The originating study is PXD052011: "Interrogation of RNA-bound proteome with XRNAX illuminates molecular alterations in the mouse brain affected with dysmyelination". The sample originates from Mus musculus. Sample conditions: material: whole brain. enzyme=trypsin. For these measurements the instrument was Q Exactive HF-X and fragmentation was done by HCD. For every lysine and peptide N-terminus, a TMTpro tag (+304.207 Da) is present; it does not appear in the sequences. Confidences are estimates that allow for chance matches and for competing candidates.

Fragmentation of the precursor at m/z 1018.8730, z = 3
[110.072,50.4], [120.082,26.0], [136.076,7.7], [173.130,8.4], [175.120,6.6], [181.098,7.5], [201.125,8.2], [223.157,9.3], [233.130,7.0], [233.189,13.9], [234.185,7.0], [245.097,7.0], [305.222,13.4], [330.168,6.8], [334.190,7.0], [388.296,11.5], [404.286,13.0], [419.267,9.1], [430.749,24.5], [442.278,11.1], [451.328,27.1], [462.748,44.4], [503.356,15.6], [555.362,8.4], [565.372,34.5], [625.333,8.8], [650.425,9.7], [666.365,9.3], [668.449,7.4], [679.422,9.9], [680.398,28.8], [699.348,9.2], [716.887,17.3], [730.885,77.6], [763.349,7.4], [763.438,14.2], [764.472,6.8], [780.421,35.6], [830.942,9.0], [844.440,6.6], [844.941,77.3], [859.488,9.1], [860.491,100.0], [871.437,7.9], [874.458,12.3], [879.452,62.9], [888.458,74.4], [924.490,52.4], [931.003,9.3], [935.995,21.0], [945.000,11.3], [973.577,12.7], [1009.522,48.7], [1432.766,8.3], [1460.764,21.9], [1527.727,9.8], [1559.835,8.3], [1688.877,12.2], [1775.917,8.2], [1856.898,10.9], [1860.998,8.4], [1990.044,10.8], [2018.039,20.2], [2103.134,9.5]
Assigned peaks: y5-CH4SO 860.49 | b10 2+ 730.89 | b12 2+ 844.94 | b13 2+ 888.46 | b13-H2O 2+ 879.45 | y5 924.49 | b15 2+ 1009.52 | y5 2+ 462.75 | b11 2+ 780.42 | y2 565.37 | y3 680.40 | y1 451.33 | immonium F 120.08 | y5-CH4SO 2+ 430.75 | b10 1460.76 | b14-H2O 2+ 936.00 | b15 2018.04 | y4-CH4SO 763.44 | y6-CH4SO 973.58 | b12 1688.88 | b14 2+ 945.00 | a15 1990.04 | b9 2+ 666.37 | int(SI-CO) 173.13 | a10 1432.77 | b11 1559.84 | b13 1775.92 | int(SI) 201.13 | immonium Y 136.08 | int(PM(+15.99)) 245.10 | int(ESI) 330.17
Sequence: IREYFGGFGEVESIELPM(+15.99)DNK
Confidence: secure, 99%
Modifications: oxidation on M18 | Molecular formula: C125[13C]14H214N28[15N]4O42S | Precursor error: +10.0 ppm | Intensity explained: 72% | Cleavages seen: 11 of 20 | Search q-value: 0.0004 | Protein match: Heterogeneous nuclear ribonucleoprotein D0 (Hnrnpd, Q60668) | Position in protein: 198-218 | Taxon: Mus musculus | Observed mass: 3053.597 Da | Order not shown by the fragments: I1-G9, P17-M18